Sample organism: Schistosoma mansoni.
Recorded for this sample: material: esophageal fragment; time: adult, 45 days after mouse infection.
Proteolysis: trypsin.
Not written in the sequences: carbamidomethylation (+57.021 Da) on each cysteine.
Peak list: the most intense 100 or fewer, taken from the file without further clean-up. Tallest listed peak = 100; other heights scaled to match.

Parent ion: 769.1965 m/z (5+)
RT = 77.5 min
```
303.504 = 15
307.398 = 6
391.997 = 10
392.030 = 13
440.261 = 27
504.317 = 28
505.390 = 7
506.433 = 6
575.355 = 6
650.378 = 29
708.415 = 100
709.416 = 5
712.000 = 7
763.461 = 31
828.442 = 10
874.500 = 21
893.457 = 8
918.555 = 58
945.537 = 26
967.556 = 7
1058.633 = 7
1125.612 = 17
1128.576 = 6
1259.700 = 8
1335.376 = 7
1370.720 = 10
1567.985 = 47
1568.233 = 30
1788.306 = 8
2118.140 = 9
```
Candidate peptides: {"RPWPLIFGTGFGLGM[+15.9949]GISNCNNDFKQPLPLVSHR": 0.60, "something else": 0.40}
Neutral mass: 3840.946 Da
Peak annotations: y6 = 708.415, y8 = 918.555, b5 = 650.378, b6 = 763.461, b8 = 967.556, b10 = 1125.612, y6 isotope = 709.416